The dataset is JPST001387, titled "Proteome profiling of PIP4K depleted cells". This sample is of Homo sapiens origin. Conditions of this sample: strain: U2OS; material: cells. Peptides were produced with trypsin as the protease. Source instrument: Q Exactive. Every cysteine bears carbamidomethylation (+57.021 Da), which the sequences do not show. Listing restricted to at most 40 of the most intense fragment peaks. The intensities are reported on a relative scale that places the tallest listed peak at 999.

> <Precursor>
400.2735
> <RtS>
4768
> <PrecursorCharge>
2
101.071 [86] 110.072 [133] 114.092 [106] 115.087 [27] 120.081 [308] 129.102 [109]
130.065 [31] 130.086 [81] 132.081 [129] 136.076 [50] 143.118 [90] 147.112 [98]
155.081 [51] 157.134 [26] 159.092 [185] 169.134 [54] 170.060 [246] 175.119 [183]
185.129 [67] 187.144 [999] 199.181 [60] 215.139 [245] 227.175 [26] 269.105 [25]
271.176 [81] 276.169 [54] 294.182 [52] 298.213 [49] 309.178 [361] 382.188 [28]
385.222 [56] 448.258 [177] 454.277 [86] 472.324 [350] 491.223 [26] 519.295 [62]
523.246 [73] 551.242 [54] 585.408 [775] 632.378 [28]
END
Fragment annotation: 175.12: y1 +R | 472.32: y4 +AIL | 585.41: y5 +L | 215.14: b2 +TL | 271.18: y2-NH3 | 187.14: a2 | 157.13: int LA-CO | 185.13: int LA | 199.18: int LL-CO | 227.18: int LL | 298.21: int LLA
Peptide candidates:
#1 TLLAILR [low]